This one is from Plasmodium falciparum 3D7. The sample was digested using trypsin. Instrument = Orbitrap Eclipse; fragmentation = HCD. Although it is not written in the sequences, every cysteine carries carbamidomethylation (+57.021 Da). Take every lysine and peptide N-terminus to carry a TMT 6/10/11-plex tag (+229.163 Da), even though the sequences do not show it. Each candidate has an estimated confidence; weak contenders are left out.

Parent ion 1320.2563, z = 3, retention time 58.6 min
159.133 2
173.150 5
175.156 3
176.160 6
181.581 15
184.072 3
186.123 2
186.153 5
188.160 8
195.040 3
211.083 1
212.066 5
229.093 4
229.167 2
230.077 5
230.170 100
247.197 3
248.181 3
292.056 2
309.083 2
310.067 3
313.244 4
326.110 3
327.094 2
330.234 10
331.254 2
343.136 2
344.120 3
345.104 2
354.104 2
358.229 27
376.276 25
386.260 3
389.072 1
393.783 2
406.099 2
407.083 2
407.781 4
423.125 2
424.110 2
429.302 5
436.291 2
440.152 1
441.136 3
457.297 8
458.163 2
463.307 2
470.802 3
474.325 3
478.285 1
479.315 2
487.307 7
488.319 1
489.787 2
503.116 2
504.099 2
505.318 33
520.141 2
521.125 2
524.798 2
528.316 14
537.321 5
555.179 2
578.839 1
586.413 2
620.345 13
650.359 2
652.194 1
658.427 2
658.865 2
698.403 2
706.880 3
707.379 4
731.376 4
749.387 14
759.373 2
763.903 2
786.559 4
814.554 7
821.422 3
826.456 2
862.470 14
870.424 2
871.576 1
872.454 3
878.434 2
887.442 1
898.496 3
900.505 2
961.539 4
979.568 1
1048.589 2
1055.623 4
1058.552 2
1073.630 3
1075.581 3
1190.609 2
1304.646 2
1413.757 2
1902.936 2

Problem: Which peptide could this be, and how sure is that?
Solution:
* QVKGS(ph)DENNNNDDDDNNNNNDNVIEDEK - 99%

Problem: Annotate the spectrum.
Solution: 229.093 is NN internal | 230.077 is ND internal | 230.170 is intact tag | 330.234 is a1 | 343.136 is NNN internal | 344.120 is NND internal | 345.104 is NDD internal | 358.229 is b1 | 376.276 is y1 | 407.781 is b3(2+) | 429.302 is a2 | 436.291 is b4(2+) | 457.297 is b2 | 458.163 is NNND internal | 470.802 is b5-H3PO4(2+) | 487.307 is y2-H2O | 505.318 is y2 | 528.316 is b6-H3PO4(2+) | 620.345 is y3 | 706.880 is b9-H3PO4(2+) | 707.379 is b9-H3PO4(2+) M+1 | 731.376 is y4-H2O | 749.387 is y4 | 763.903 is b10-H3PO4(2+) | 786.559 is a3 | 814.554 is b3 | 862.470 is y5 | 871.576 is b4 | 878.434 is b12-H3PO4(2+) | 961.539 is y6 | 1055.623 is b6-H3PO4 | 1058.552 is y7-NH3 | 1075.581 is y7 | 1190.609 is y8 | 1304.646 is y9

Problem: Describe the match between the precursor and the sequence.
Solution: Theoretical m/z = 1320.2520, thus error = +3.2 ppm.

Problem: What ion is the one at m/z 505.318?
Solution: mz=505.318; ion=y2; description=the last 2 residues (EK), charge 1+